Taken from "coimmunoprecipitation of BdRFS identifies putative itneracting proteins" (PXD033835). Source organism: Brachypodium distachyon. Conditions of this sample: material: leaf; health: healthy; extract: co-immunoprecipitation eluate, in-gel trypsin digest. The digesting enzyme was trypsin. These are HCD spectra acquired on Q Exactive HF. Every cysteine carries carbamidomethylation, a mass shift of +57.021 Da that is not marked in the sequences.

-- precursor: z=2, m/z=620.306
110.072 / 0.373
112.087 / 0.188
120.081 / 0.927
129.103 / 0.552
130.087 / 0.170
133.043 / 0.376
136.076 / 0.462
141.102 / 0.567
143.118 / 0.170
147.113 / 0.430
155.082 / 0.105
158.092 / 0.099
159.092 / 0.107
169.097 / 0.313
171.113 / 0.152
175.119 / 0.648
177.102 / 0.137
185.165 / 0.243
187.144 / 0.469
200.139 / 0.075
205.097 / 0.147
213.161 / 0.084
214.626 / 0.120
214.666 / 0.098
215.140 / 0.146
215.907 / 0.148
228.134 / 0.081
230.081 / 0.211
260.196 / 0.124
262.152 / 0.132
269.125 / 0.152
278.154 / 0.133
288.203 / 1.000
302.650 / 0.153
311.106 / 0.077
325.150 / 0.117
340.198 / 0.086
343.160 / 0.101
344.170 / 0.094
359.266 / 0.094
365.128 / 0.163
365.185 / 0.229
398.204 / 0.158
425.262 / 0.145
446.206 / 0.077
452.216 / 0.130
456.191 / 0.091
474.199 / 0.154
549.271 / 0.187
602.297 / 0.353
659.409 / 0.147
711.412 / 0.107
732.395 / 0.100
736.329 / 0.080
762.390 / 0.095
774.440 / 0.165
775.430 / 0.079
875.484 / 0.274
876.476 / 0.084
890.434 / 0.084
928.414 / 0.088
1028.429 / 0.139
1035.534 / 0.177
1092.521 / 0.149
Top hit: FGCTDATQVLK
Confidence: very high
Lower-ranked matches: none close
PTMs: only the fixed ones
Formula: C53H86N14O18S
Theoretical neutral mass: 1238.5965 Da
Share of listed intensity explained: 28%
Backbone bonds with an ion: 7 of 10
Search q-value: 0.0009
Assignments:
110.072 / 0.373 = ?
112.087 / 0.188 = ?
120.081 / 0.927 = Imm-F
129.103 / 0.552 = y1-H2O
130.087 / 0.170 = y1-NH3
133.043 / 0.376 = Imm-C(cam)
136.076 / 0.462 = ?
141.102 / 0.567 = ?
143.118 / 0.170 = ?
147.113 / 0.430 = y1
155.082 / 0.105 = ?
158.092 / 0.099 = ?
159.092 / 0.107 = ?
169.097 / 0.313 = ?
171.113 / 0.152 = ?
175.119 / 0.648 = ?
177.102 / 0.137 = a2
185.165 / 0.243 = ?
187.144 / 0.469 = ?
200.139 / 0.075 = ?
205.097 / 0.147 = b2
213.161 / 0.084 = ?
214.626 / 0.120 = ?
214.666 / 0.098 = ?
215.140 / 0.146 = ?
215.907 / 0.148 = ?
228.134 / 0.081 = ?
230.081 / 0.211 = ?
260.196 / 0.124 = y2
262.152 / 0.132 = ?
269.125 / 0.152 = ?
278.154 / 0.133 = ?
288.203 / 1.000 = ?
302.650 / 0.153 = ?
311.106 / 0.077 = ?
325.150 / 0.117 = ?
340.198 / 0.086 = ?
343.160 / 0.101 = ?
344.170 / 0.094 = ?
359.266 / 0.094 = y3
365.128 / 0.163 = b3
365.185 / 0.229 = ?
398.204 / 0.158 = ?
425.262 / 0.145 = ?
446.206 / 0.077 = ?
452.216 / 0.130 = ?
456.191 / 0.091 = ?
474.199 / 0.154 = ?
549.271 / 0.187 = ?
602.297 / 0.353 = ?
659.409 / 0.147 = y6
711.412 / 0.107 = ?
732.395 / 0.100 = ?
736.329 / 0.080 = ?
762.390 / 0.095 = ?
774.440 / 0.165 = y7
775.430 / 0.079 = ?
875.484 / 0.274 = y8
876.476 / 0.084 = ?
890.434 / 0.084 = ?
928.414 / 0.088 = ?
1028.429 / 0.139 = ?
1035.534 / 0.177 = ?
1092.521 / 0.149 = ?